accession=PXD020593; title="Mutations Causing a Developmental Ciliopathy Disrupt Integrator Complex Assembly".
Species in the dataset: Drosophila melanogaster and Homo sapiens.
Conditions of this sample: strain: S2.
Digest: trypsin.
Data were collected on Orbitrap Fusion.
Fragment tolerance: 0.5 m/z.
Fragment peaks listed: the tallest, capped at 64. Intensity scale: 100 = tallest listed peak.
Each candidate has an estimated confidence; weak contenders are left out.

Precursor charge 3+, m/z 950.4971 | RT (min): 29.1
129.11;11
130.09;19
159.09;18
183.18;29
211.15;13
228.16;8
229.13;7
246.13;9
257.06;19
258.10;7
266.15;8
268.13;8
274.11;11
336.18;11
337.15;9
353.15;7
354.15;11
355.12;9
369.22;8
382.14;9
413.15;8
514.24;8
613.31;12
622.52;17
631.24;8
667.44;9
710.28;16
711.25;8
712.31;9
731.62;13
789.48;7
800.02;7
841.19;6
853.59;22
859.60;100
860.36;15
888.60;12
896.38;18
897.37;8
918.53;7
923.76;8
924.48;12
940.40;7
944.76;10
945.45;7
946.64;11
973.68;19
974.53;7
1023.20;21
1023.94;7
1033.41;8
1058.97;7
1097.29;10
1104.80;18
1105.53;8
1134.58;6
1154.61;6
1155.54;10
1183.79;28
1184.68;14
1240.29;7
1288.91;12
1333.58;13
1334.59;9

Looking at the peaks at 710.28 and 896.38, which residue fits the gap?
With a residue mass of 186.08, tryptophan (W) matches the gap of 186.10.

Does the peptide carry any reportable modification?
No reportable modification.

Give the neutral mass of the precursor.
It comes to 2848.469 Da, via (m/z − 1.00728) × 3.

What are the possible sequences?
- WSPLGTYVVTFHKPGVAIWGGSSFQK | very high

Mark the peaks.
859.60: y24^3+; 1183.79: y22^2+; 1023.20: y19^2+; 973.68: y18^2+; 257.06: y2-H2O or b2-NH3; 130.09: y1-NH3; 159.09: imm(W); 896.38: y8; 1104.80: y20^2+; 710.28: y7; 731.62: y14^2+; 1333.58: y13; 924.48: y17^2+; 1288.91: y24^2+; 888.60: y25^3+; 129.11: y1-H2O; 274.11: b2; 1155.54: y21^2+; 944.76: precursor-H2O^3+; 667.44: y13^2+; 246.13: a2; 1334.59: y13 iso1; 711.25: y7 iso1; 897.37: y8 iso1; 1240.29: y23^2+; 800.02: y15^2+; 789.48: y22^3+; 353.15: b3-H2O

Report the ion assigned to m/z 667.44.
Peak m/z 667.44 -> y13^2+: the last 13 residues (PGVAIWGGSSFQK), charge 2+.

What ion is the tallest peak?
m/z 859.60 is labelled y24^3+, which refers to the last 24 residues (PLGTYVVTFHKPGVAIWGGSSFQK), charge 3+.

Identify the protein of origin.
Eukaryotic translation initiation factor 3 subunit B (eIF3b, Q0E940, Drosophila melanogaster), residues 218 to 243.

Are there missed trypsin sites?
No, none.